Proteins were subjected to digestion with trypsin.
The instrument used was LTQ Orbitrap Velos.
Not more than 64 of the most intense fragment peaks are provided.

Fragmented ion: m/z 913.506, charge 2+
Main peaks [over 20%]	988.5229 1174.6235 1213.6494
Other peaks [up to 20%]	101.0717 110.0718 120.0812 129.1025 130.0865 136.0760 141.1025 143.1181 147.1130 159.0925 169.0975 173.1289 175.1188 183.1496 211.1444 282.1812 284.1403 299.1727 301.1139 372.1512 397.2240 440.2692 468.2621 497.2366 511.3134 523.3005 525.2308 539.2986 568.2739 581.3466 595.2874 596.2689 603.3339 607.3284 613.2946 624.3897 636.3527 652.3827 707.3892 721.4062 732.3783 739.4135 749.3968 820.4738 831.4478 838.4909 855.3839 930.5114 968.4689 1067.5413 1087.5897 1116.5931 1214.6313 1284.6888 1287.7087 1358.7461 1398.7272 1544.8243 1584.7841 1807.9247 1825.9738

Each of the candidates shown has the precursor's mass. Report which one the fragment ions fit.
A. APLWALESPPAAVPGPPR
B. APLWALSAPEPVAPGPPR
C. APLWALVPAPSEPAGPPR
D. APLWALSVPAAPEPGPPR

D
b and y ions matched: 11 for A, 13 for B, 10 for C and 16 for D.

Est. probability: 99%
Ion assignments: 141.1025 a2, 159.0925 immonium W, 169.0975 b2, 175.1188 y1, 183.1496 internal PL-CO, 211.1444 internal PL, 282.1812 b3, 397.2240 internal PLW, 440.2692 a4, 468.2621 b4, 523.3005 y5, 539.2986 b5, 581.3466 internal PLWAL, 624.3897 a6, 652.3827 b6, 721.4062 b7-H2O, 739.4135 b7, 749.3968 y7, 820.4738 b8-H2O, 838.4909 b8, 988.5229 y10, 1087.5897 y11, 1174.6235 y12, 1287.7087 y13, 1358.7461 y14, 1544.8243 y15